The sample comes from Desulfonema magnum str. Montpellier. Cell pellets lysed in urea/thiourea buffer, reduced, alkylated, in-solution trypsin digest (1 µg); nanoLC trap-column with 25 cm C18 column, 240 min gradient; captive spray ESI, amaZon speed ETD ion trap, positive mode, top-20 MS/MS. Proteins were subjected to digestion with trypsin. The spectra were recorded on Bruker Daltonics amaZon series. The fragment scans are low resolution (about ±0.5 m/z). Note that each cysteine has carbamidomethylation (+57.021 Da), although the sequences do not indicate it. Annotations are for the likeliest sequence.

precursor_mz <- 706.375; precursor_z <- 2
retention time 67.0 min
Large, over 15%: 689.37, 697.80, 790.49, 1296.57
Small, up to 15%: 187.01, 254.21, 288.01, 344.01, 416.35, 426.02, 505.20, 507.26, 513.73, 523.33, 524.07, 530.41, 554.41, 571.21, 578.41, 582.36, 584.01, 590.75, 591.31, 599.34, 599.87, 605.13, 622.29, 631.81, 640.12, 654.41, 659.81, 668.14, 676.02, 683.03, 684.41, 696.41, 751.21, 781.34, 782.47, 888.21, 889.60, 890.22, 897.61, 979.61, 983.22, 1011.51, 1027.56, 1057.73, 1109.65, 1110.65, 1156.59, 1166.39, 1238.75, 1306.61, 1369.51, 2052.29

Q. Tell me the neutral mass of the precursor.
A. M = (m/z − 1.00728) × 2 = 1410.735 Da.

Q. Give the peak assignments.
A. y(4) at 416.35; y(6) at 689.37; y(7) at 790.49; y(8) at 889.60; y(9)++ at 513.73; y(10)++ at 571.21; y(11)++ at 599.34; y(12) at 1296.57; b(5) at 523.33; b(6) at 622.29; b(10) at 1109.65; b(11)++ at 584.01; y(12)-H2O++ at 640.12; b(3)-H2O at 254.21; b(9)-NH3 at 979.61; precursor-H2O++ at 697.80

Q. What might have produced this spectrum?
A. DVGNHVTCIIGAR
Reliability: confident, 99%
Other candidates: none in contention

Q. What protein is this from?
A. Oxidoreductase domain-containing protein (dnm_073740, A0A975BTD4), residues 123 to 135.

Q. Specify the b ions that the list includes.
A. b5, b6, b10 and b11.

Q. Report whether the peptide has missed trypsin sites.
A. Missed sites: 0.